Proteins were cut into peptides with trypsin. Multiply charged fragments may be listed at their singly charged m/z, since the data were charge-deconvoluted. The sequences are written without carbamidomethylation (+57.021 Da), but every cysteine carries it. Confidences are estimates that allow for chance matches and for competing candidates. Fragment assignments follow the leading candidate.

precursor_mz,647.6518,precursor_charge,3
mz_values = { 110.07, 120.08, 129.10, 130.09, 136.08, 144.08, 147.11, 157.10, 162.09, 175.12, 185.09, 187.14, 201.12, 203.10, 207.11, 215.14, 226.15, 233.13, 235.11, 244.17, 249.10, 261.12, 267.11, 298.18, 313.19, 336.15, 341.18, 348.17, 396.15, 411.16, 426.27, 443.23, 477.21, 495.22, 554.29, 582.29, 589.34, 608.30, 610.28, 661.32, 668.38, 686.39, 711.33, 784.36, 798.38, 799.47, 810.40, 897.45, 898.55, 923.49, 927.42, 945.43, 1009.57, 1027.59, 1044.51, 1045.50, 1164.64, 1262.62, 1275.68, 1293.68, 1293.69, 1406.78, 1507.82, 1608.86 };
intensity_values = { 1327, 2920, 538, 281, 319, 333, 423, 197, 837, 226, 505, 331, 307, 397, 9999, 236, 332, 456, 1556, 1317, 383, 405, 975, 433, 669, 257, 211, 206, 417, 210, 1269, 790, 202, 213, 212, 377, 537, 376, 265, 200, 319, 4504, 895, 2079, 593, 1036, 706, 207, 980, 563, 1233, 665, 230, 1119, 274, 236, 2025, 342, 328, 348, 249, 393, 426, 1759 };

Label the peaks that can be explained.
[(110.07, "immonium H"), (120.08, "immonium F"), (129.10, "y1-H2O"), (130.09, "y1-NH3"), (136.08, "immonium Y"), (147.11, "y1"), (157.10, "y3-H3PO4^2+"), (185.09, "TT-H2O internal"), (187.14, "TI-CO internal"), (203.10, "TT internal"), (207.11, "a2"), (215.14, "TI internal"), (226.15, "y2-H2O"), (233.13, "PY-CO internal"), (235.11, "b2"), (244.17, "y2"), (249.10, "EH-H2O internal"), (261.12, "PY internal"), (267.11, "EH internal"), (313.19, "y3-H3PO4"), (336.15, "b3"), (396.15, "EHE internal"), (411.16, "y3"), (426.27, "y4-H3PO4"), (495.22, "EHEV internal"), (589.34, "y5-H3PO4"), (661.32, "b6-H2O"), (686.39, "y6-H3PO4"), (784.36, "y6"), (798.38, "b7-H2O"), (799.47, "y7-H3PO4"), (897.45, "y7"), (927.42, "b8-H2O"), (945.43, "b8"), (1027.59, "y9-H3PO4"), (1044.51, "b9"), (1164.64, "y10-H3PO4"), (1262.62, "y10"), (1293.68, "y11-H3PO4"), (1406.78, "y12-H3PO4"), (1507.82, "y13-H3PO4"), (1608.86, "y14-H3PO4")]

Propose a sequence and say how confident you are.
{"SFTTIEHEVLPYLS(ph)PK": "very high, 99%"}

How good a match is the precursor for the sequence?
With a calculated m/z of 647.6517, the error comes to +0.2 ppm.

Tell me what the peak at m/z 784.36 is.
The ion y6 gives the peak at m/z 784.36; it corresponds to the last 6 residues (PYLSPK), charge 1+.

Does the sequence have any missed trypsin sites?
Missed sites: 0.

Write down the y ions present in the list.
y1, y2, y3, y6, y7 and y10.